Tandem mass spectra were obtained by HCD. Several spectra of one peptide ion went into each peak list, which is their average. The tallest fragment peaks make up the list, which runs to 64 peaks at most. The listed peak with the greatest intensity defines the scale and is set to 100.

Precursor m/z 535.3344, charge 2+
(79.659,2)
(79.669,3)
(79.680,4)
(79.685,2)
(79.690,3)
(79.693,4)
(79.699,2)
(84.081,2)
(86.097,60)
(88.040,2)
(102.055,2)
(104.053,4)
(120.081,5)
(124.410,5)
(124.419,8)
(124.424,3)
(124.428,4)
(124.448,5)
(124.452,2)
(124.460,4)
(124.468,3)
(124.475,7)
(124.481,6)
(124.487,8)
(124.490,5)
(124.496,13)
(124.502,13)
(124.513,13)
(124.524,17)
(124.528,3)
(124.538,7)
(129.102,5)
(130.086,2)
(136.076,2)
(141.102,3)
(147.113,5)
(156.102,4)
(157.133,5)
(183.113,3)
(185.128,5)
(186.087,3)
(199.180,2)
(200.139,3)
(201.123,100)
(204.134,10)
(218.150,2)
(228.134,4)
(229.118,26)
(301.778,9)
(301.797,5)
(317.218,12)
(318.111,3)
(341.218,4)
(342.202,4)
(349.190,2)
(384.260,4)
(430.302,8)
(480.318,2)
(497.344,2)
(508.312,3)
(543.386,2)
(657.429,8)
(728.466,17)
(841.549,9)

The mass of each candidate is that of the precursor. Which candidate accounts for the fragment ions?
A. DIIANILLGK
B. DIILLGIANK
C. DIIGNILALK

DIIANILLGK, listed as A. b and y ions matched: 10 for A, 5 for B and 5 for C.

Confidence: near certain, 99%
Assigned peaks: 201.123 -> a2, 86.097 -> imm. L/I, 229.118 -> b2, 728.466 -> y7, 317.218 -> y3, 204.134 -> y2, 841.549 -> y8, 657.429 -> y6, 430.302 -> y4, 147.113 -> y1, 157.133 -> internal IA-CO, 129.102 -> y1-H2O, 185.128 -> internal IA, 342.202 -> b3, 228.134 -> internal NI, 341.218 -> internal NIL, 186.087 -> internal AN, 200.139 -> internal NI-CO, 84.081 -> imm. K-NH3, 130.086 -> y1-NH3, 88.040 -> a1, 543.386 -> y5